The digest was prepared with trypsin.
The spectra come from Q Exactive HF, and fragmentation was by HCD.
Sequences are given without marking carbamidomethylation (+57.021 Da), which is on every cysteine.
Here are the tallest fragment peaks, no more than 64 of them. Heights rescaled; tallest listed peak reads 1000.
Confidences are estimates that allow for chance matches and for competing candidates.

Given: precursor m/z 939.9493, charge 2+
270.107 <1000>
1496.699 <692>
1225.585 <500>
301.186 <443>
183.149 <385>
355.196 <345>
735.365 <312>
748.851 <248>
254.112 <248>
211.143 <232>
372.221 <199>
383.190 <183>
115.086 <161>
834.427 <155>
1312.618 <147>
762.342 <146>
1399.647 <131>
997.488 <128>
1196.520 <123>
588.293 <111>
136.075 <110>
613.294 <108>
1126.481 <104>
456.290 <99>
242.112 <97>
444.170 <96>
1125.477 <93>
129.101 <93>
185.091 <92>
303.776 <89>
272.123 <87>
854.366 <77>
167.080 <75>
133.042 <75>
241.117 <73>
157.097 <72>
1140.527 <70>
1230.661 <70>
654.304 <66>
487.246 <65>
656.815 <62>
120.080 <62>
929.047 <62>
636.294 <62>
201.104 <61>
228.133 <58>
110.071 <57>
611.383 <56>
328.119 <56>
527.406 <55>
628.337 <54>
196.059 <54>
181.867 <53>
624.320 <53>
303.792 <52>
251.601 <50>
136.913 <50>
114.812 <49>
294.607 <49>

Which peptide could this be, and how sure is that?
GN(+0.98)PLPSSPMYVFTDAPGK
Certainty: very likely, 95%

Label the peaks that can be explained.
120.080 imm F
129.101 y1-H2O
136.075 imm Y
157.097 PS-CO internal
167.080 PS-H2O internal
183.149 PL-CO internal
185.091 PS internal
211.143 PL internal
242.112 a3
254.112 PSS-H2O internal
270.107 b3
272.123 PSS internal
301.186 y3
355.196 y4-NH3
372.221 y4
383.190 b4
487.246 y5
588.293 y6
613.294 y11^2+
636.294 b7-H2O
654.304 b7
656.815 y12^2+
735.365 y7
748.851 y14^2+
834.427 y8
997.488 y9
1225.585 y11
1312.618 y12
1399.647 y13
1496.699 y14

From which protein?
Hemicentin-1-like (LOC116297261, A0A6P8I0R0, Actinia tenebrosa), residues 660 to 677.

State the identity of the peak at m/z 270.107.
Identity of m/z 270.107: b3 - the first 3 residues (GNP), charge 1+.